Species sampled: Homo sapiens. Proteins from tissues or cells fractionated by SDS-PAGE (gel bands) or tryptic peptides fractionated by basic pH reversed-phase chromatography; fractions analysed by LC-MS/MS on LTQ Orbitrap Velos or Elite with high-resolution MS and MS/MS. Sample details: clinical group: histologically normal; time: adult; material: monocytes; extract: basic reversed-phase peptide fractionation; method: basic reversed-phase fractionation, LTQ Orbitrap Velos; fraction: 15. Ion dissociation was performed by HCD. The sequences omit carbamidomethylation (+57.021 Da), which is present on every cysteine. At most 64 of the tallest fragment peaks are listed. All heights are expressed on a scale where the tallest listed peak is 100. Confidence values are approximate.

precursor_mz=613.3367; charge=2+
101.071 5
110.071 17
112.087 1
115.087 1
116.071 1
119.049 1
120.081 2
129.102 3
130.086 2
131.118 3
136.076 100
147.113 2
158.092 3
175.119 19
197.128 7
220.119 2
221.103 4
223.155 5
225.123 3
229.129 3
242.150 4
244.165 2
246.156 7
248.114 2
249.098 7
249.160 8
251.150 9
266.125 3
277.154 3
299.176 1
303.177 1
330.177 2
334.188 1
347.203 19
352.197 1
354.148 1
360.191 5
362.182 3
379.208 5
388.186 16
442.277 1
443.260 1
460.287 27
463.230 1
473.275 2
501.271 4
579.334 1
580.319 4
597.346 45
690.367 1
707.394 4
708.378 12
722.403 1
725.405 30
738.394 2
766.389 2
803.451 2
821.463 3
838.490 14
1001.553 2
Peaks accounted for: y1 at 175.119 | y2 at 246.156 | y3 at 347.203 | y4 at 460.287 | y5 at 597.346 | y5++ at 299.176 | y6 at 725.405 | y7 at 838.490 | y8 at 1001.553 | b2 at 225.123 | b3 at 388.186 | b4 at 501.271 | b6 at 766.389 | y1-NH3 at 158.092 | y2-NH3 at 229.129 | y3-NH3 at 330.177 | y4-H2O at 442.277 | y4-NH3 at 443.260 | y5-H2O at 579.334 | y5-NH3 at 580.319 | y6-H2O at 707.394 | y6-NH3 at 708.378 | y7-NH3 at 821.463 | a2 at 197.128 | a3 at 360.191 | a4 at 473.275 | a6 at 738.394 | internal-HL-CO at 223.155 | internal-LQ at 242.150 | internal-LY-CO at 249.160 | internal-HL at 251.150 | internal-QH at 266.125 | internal-LY at 277.154 | internal-HLT-H2O at 334.188 | internal-HLT at 352.197 | internal-LQH at 379.208 | imm Q at 101.071 | imm H at 110.071 | imm R-NH3 at 112.087 | imm Y at 136.076
Peptide call: (pyro)-QLYLQHLTAR
Match confidence: 0.99
Modified residues: cyclisation to pyroglutamate on the N-terminus
Precursor error: -2.2 ppm
Cleavages seen: 8 of 9
Organism: Homo sapiens
Residues the ladder does not order: Q1-L2